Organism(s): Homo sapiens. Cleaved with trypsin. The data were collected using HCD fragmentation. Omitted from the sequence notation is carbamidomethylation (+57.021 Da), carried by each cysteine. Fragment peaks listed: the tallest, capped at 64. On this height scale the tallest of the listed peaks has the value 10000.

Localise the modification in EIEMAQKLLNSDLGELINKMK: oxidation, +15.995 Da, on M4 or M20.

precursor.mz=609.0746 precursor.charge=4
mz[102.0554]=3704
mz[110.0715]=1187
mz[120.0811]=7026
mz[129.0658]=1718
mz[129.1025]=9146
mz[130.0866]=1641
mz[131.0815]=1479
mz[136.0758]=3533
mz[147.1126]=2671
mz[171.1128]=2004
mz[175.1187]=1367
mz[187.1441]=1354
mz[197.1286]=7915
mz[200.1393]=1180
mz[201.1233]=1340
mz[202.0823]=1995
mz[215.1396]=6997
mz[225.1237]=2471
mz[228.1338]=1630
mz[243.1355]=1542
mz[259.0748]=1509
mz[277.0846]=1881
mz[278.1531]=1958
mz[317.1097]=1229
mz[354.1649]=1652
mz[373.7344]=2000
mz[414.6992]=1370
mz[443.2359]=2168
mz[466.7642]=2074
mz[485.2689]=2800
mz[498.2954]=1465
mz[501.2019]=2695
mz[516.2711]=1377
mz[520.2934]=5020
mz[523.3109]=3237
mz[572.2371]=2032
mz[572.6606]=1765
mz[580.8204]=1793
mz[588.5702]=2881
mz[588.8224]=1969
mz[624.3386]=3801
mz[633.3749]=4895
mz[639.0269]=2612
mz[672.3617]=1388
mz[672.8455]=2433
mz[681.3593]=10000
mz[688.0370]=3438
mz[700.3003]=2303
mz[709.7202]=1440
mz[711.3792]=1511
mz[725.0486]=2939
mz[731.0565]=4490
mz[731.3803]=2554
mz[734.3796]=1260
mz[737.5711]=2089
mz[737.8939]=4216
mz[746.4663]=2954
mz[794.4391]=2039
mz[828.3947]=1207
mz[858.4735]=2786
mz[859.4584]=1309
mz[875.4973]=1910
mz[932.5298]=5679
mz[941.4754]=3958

Site assignment: M4 (EIEM[Oxidation]AQKLLNSDLGELINKMK). Agreement with y4 at 520.2934, y12^2 at 681.3593 and y8 at 932.5298 is found for M4 but not for M20.

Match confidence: 0.99
Peak identities:
102.0554,a1
129.1025,y1-H2O
130.0866,y1-NH3
147.1126,y1
171.1128,int(LG)
200.1393,int(LN-CO)
202.0823,int(NS)
215.1396,a2
225.1237,b2-H2O
228.1338,int(LN)
243.1355,b2
259.0748,int(EM[Oxidation]-H2O)
277.0846,int(EM[Oxidation])
278.1531,y2
317.1097,int(NSD)
354.1649,b3-H2O
373.7344,y6^2
414.6992,b7-H2O^2
466.7642,y8^2
501.2019,b4-H2O
520.2934,y4
523.3109,y9^2
572.2371,b5-H2O
572.6606,y15^3
580.8204,y10^2
624.3386,y11^2
633.3749,y5
639.0269,y17^3
672.3617,y12-H2O^2
672.8455,y12-NH3^2
681.3593,y12^2
688.0370,y18^3
700.3003,b6-H2O
731.0565,y19^3
737.8939,y13^2
746.4663,y6
794.4391,y14^2
828.3947,b7-H2O
858.4735,y15^2
875.4973,y7
932.5298,y8
941.4754,b8-H2O